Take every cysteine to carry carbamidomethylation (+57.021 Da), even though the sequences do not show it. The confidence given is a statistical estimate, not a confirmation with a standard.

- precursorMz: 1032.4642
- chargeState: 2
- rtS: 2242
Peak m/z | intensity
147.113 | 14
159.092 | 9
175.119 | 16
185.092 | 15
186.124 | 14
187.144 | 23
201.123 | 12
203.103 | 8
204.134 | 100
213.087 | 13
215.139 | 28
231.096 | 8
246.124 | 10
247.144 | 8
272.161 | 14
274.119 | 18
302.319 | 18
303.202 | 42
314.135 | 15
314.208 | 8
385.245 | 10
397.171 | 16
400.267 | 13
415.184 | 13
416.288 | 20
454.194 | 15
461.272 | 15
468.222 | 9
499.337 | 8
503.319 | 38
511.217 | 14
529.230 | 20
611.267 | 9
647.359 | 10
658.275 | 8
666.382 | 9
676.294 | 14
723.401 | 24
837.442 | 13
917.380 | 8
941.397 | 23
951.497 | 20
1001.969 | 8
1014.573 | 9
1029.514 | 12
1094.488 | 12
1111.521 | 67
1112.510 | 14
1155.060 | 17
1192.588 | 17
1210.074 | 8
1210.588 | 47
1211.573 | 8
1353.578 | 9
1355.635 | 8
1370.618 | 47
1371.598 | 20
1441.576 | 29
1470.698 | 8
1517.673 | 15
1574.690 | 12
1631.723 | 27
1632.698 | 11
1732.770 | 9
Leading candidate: ETTTGGFCVCNNGYSLVGK
Estimated confidence: high, 99%
Elemental formula: C86H134N24O31S2 | Theoretical neutral mass: 2062.9088 Da | Share of listed intensity explained: 58% | Bond coverage: 17 of 18 | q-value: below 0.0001 | Observed mass: 2062.914 Da | Residues the ladder does not order: E1-T2
Fragment annotation:
y2	204.134
y10	1111.521
y12	1370.618
y11	1210.588
y3	303.202
y5	503.319
y15	1631.723
y7	723.401
y9	951.497
b6-H2O	529.230
y4	416.288
y11-H2O	1192.588
b3-H2O	314.135
y13	1517.673
b7-H2O	676.294
y2-H2O	186.124
y1	147.113
b2-H2O	213.087
b4-H2O	415.184
y8	837.442
y14	1574.690
y10-NH3	1094.488
int. SL	201.123
y12-NH3	1353.578
y16	1732.770
y6	666.382
b2	231.096
a2	203.103

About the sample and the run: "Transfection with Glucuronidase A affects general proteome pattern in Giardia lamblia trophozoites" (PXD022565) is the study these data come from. Origin (species): Giardia duodenalis assemblage B. Experimental condition: strain: WBC6; material: trophozoites; genotype: wild type (untransfected); medium: modified TYI-S-33. For digestion, trypsin was used. These are HCD spectra acquired on Q Exactive HF.